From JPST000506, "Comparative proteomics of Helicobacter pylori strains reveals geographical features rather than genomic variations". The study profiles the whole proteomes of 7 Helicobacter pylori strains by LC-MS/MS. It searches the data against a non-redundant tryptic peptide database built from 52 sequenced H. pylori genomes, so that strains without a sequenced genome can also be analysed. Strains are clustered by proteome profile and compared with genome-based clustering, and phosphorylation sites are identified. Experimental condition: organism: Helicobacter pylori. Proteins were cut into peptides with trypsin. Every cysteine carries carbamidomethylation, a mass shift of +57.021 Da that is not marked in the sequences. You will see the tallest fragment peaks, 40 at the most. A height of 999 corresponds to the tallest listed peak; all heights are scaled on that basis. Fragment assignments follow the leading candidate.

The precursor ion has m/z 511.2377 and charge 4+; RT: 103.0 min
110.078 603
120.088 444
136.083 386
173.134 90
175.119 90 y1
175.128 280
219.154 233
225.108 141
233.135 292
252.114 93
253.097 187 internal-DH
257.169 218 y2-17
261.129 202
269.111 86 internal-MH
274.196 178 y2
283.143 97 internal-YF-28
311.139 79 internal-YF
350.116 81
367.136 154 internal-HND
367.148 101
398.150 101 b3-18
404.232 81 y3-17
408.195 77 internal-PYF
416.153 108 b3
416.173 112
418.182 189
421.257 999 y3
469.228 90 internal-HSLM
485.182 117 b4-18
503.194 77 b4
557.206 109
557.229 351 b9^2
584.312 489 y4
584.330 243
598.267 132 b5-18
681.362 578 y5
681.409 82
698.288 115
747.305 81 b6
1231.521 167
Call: YDHSLMHNDFTPYFVR
Confidence in the match: near certain, 99%
Modifications: none
Formula: C94H128N24O26S
Error: +3.2 ppm
Intensity explained: 52%
Backbone bonds with an ion: 9 of 15
Order taken from the database: Y1-H3, L5-M6, H7-D9, F10-T11